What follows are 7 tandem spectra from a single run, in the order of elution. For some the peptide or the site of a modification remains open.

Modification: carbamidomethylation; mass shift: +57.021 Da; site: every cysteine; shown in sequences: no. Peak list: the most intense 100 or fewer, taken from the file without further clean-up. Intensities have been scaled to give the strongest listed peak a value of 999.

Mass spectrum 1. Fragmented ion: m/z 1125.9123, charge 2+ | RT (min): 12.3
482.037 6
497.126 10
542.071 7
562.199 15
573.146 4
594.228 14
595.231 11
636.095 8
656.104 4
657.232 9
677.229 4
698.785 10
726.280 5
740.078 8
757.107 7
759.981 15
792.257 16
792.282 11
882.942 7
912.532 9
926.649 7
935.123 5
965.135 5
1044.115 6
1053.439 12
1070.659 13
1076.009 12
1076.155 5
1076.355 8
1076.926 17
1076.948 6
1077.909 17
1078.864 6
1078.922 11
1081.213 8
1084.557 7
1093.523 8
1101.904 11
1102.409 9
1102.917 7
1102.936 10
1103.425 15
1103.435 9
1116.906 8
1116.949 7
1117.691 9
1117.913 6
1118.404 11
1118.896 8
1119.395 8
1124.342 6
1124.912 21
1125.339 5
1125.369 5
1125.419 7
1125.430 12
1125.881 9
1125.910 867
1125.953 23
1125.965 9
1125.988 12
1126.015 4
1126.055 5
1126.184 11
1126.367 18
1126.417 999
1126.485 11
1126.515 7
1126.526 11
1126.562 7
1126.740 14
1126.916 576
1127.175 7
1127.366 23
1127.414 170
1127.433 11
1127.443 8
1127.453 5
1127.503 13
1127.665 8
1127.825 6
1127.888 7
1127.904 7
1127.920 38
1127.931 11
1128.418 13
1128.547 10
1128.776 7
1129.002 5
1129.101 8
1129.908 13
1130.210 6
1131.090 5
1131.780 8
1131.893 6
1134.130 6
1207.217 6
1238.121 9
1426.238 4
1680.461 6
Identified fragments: y4+ 562.20; y5+ 677.23; y6+ 792.26; prec-H3PO4++ 1076.93; prec-H2O++ 1116.91; prec++ 1125.91
Candidates, best first:
1) KFNHDGEEEEEDDDY[Phospho]GSR (prob. 0.60)
Observed mass: 2249.810 Da

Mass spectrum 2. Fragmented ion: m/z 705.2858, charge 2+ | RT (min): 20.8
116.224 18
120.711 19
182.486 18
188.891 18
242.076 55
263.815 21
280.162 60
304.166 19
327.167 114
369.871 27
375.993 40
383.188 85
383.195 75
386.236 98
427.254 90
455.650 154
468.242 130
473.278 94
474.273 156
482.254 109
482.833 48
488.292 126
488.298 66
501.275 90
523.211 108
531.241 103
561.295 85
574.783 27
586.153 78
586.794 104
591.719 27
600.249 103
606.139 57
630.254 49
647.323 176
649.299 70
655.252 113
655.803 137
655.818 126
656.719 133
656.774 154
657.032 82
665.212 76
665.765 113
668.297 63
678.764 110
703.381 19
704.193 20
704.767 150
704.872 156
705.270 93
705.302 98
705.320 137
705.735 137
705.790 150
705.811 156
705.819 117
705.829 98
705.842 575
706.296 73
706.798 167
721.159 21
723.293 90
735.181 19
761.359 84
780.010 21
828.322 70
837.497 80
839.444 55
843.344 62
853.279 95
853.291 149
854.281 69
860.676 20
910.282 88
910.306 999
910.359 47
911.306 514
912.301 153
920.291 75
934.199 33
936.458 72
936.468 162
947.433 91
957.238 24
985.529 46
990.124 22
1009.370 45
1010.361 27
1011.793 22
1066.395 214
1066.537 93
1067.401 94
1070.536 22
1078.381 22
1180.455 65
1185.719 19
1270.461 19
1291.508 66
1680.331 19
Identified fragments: y4+ 523.21; y6+ 853.28; y7+ 910.31; y7++ 455.65; y8+ 1009.37; y9+ 1066.40; b4-H2O+ 383.20; b5-H2O+ 482.25; y6+ isotope 854.28; y7+ isotope 911.31; y9+ isotope 1067.40
Candidates, best first:
1) ETIGVGSY[Phospho]SECK (prob. 0.90)
Matched intensity: 25%
Bonds covered: 5 of 11
Organism: Homo sapiens
Observed mass: 1408.557 Da

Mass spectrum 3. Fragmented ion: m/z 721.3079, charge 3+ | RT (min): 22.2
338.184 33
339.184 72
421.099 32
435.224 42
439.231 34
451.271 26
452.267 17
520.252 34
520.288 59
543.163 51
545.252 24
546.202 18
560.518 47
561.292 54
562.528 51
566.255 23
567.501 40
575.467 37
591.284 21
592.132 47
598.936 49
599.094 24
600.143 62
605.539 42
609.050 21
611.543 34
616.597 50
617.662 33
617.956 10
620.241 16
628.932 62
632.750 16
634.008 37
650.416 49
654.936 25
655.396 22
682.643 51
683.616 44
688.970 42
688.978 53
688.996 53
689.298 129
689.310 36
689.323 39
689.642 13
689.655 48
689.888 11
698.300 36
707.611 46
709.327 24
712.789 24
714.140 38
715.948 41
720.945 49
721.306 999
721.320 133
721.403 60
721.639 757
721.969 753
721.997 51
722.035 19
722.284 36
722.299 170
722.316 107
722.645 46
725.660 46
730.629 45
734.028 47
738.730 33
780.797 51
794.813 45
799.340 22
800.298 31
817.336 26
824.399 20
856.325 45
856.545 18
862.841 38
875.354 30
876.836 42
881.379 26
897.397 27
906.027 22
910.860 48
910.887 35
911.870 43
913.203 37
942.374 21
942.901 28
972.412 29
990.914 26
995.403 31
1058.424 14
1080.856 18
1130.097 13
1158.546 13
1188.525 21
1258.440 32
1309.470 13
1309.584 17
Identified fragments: y5+ 817.34; y13++ 856.33; b3+ 338.18; b4+ 451.27; b8+ 972.41; b13++ 794.81; y5-H2O+ 799.34; y5-NH3+ 800.30; b5-H3PO4+ 520.29; prec+++ 721.31; prec+++ isotope 721.64; prec+++ 2nd isotope 721.97
Candidates, best first:
1) SLHLS[Phospho]PQEQSASY[Phospho]QDRR (prob. 0.40)
2) SLHLS[Phospho]PQEQS[Phospho]ASYQDRR (prob. 0.35)
3) SLHLS[Phospho]PQEQSAS[Phospho]YQDRR (prob. 0.10)
Organism: Homo sapiens
Observed mass: 2160.902 Da

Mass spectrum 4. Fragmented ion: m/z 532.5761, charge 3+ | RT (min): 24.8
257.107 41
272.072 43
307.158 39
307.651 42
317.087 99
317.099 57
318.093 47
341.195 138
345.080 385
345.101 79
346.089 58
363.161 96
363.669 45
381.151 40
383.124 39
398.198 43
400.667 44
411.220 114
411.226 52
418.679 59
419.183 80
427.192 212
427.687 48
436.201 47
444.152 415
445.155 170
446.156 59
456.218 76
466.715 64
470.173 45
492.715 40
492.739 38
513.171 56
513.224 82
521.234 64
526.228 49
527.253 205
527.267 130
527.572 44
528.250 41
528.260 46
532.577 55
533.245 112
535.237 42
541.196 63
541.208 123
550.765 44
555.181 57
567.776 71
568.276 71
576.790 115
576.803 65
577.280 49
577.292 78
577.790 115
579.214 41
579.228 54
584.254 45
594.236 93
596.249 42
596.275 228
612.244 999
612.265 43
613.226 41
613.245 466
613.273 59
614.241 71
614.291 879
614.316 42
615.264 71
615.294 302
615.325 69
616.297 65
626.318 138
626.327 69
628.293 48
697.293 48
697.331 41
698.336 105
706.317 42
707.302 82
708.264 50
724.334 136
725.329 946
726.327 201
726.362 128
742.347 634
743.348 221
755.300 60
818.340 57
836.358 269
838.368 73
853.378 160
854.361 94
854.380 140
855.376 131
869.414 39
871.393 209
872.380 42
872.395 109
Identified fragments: y3+ 341.20; y4+ 456.22; y5+ 527.25; y6+ 614.29; y6++ 307.65; y7+ 742.35; y8+ 871.39; y8++ 436.20; y9++ 492.74; y10++ 528.25; y11++ 576.79; y12++ 626.32; b2+ 345.08; b3+ 444.15; b4+ 541.21; b5+ 612.24; b6+ 725.33; b7+ 854.36; y6-H2O+ 596.28; y7-H2O+ 724.33; y7-NH3++ 363.16; y8-H2O+ 853.38; y8-H2O++ 427.19; y8-NH3++ 427.69; y11-H2O++ 567.78; b5-H2O+ 594.24; b6-H2O+ 707.30; b7-H2O+ 836.36; a2+ 317.09; a6+ 697.33; prec+++ 532.58; internal-ADGH 381.15; internal-PALE 411.23; a2+ isotope 318.09; b3+ isotope 445.16; b3+ 2nd isotope 446.16; y11-H2O++ isotope 568.28; y11++ isotope 577.29; b5+ isotope 613.25; y6+ isotope 615.29; y6+ 2nd isotope 616.30; b6+ isotope 726.33; y7+ isotope 743.35; y8-H2O+ isotope 854.38; y8-H2O+ 2nd isotope 855.38; y8+ isotope 872.40
Candidates, best first:
1) TY[Phospho]VPALEQSADGHK (prob. 0.99)
Matched intensity: 74%
Bonds covered: 10 of 13
Organism: Homo sapiens
Observed mass: 1594.706 Da

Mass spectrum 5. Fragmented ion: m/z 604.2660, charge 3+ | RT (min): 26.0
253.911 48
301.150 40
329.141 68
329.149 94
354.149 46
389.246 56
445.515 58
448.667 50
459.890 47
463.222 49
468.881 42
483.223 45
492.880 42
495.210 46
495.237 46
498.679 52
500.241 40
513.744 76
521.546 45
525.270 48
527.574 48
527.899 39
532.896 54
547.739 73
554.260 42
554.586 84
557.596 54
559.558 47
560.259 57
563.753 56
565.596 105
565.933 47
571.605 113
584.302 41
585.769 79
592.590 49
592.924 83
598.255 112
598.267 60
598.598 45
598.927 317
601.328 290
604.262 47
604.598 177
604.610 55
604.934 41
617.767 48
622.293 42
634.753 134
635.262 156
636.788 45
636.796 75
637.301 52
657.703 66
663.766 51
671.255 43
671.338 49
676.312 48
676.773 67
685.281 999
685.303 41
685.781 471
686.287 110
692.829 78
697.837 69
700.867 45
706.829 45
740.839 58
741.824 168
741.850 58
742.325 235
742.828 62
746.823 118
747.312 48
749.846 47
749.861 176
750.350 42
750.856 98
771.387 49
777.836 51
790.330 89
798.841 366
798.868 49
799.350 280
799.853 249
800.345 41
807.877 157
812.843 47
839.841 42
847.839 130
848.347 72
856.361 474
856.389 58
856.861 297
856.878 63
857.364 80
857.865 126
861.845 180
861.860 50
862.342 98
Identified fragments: y3+ 389.25; y5+ 601.33; y9++ 634.75; y10++ 685.28; y11++ 741.82; y12++ 798.84; y12+++ 532.90; y13++ 856.36; b3+ 329.15; y5-NH3+ 584.30; y7-H3PO4+ 771.39; y9-H3PO4++ 585.77; y10-NH3++ 676.77; y11-H3PO4++ 692.83; y12-H3PO4++ 749.86; y12-NH3++ 790.33; y13-NH3++ 847.84; b5-H2O+ 525.27; a3+ 301.15; prec-H3PO4+++ 571.61; prec-H2O+++ 598.26; prec+++ 604.26; y10++ isotope 685.78; y10++ 2nd isotope 686.29; y11++ isotope 742.33; y11++ 2nd isotope 742.83; y12++ isotope 799.35; y12++ 2nd isotope 799.85; y13-NH3++ isotope 848.35; y13++ isotope 856.86; y13++ 2nd isotope 857.36; y13++ 3rd isotope 857.87
Candidates, best first:
1) VDNLTY[Phospho]RTS[Phospho]PDTLR (prob. 0.85)
2) VDNLTY[Phospho]RT[Phospho]SPDTLR (prob. 0.10)
Matched intensity: 56%
Bonds covered: 7 of 13
Organism: Homo sapiens
Observed mass: 1809.776 Da

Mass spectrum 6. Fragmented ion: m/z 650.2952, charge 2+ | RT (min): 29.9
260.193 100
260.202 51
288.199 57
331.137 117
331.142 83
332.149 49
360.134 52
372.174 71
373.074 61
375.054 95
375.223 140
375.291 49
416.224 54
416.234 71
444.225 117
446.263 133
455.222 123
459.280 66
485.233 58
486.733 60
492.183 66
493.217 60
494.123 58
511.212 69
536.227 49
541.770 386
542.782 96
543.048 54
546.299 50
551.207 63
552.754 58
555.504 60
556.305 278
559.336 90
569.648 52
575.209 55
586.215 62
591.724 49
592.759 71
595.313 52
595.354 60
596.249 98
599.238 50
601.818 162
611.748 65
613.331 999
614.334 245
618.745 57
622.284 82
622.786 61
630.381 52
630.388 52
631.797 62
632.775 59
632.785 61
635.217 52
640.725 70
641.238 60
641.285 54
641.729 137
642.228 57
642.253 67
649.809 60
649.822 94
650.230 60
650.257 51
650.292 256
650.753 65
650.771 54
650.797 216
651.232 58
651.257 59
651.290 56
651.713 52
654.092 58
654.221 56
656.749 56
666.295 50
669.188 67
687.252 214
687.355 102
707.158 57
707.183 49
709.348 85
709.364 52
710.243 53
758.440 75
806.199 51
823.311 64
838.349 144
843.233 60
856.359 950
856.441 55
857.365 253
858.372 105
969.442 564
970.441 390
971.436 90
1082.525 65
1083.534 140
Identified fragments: y6+ 556.31; y7+ 613.33; y8+ 856.36; y9+ 969.44; y9++ 485.23; y10+ 1082.53; y10++ 541.77; b3+ 331.14; b4+ 444.23; b5+ 687.25; y7-H2O+ 595.31; y8-H2O+ 838.35; b7-H2O+ 823.31; a4+ 416.23; prec-H2O++ 641.29; prec++ 650.29; y7+ isotope 614.33; prec++ isotope 650.80; y8+ isotope 857.37; y8+ 2nd isotope 858.37; y9+ isotope 970.44; y9+ 2nd isotope 971.44
Candidates, best first:
1) GCLLY[Phospho]GPPGTGK (prob. 0.99)
Matched intensity: 51%
Bonds covered: 5 of 11
Organism: Homo sapiens
Observed mass: 1298.576 Da

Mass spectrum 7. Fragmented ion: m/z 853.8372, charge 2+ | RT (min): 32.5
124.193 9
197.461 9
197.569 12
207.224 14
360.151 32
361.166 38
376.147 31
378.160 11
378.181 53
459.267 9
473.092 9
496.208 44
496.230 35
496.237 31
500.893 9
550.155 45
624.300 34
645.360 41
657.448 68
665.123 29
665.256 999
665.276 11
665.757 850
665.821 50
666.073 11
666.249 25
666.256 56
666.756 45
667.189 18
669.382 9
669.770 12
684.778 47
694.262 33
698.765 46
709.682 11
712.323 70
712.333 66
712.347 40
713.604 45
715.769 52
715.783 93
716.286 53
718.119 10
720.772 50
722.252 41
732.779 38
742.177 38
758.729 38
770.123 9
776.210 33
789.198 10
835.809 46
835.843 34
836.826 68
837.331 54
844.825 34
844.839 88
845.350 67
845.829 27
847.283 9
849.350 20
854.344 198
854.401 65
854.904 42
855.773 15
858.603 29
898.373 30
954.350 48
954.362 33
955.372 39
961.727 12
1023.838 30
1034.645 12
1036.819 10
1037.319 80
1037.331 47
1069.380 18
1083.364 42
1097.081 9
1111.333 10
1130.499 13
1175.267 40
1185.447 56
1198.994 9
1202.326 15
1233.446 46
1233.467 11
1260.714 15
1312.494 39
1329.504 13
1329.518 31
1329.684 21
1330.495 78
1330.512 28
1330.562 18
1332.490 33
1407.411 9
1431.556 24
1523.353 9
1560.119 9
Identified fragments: y4+ 496.24; y5+ 624.30; y7+ 954.36; y8+ 1069.38; y10+ 1329.50; y10++ 665.26; y11++ 715.78; b3+ 378.16; b8+ 1083.36; y10-NH3+ 1312.49; b3-H2O+ 360.15; prec-H2O++ 844.83; y10++ isotope 665.76; y11++ isotope 716.29; y7+ isotope 955.37
Candidates, best first:
1) EFTPYDY[Phospho]SQSDFK (prob. 0.95)
Matched intensity: 45%
Bonds covered: 6 of 12
Organism: Homo sapiens
Observed mass: 1705.660 Da

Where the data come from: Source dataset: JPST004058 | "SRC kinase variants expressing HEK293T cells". organism=Homo sapiens. Sample details: strain: HEK293T; material: cell lysate; extract: TiO2 phosphopeptide enrichment. Enzyme: trypsin.